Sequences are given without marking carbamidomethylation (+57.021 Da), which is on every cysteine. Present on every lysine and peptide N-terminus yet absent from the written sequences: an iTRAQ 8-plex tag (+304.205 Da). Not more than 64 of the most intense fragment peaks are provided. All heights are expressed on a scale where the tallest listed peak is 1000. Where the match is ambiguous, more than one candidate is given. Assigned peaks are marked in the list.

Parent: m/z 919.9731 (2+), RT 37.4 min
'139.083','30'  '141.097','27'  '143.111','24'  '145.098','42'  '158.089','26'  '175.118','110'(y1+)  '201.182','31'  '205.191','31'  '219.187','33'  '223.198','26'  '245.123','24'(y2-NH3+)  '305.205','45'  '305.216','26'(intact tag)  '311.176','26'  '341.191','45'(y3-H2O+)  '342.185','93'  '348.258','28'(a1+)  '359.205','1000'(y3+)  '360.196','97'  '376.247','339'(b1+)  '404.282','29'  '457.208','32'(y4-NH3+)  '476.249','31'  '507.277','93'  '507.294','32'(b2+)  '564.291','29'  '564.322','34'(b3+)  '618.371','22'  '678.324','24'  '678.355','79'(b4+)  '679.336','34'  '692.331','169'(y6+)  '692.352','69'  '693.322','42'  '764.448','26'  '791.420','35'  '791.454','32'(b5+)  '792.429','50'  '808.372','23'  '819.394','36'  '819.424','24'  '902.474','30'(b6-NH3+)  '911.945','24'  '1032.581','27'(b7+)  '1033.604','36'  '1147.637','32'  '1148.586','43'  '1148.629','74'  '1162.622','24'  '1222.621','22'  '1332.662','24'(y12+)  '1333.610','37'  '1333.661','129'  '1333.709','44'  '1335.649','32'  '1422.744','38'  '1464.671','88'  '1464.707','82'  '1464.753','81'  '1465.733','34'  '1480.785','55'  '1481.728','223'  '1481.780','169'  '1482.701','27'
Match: AMGNLQIDFADPSR
P(correct): 0.99
Runners-up: none close
Modifications: only the fixed ones
Elemental formula: C72[13C]7H127N22[15N]O25S
Calculated mass: 1837.9299 Da
Mass error: +0.9 ppm
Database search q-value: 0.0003
Organism: Felis catus

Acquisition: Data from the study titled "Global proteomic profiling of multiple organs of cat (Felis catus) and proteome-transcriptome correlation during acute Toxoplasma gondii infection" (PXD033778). The sample is from Felis catus. Sample details: time: 7 days post-infection. Proteins were digested with trypsin. Data acquired on TripleTOF 5600.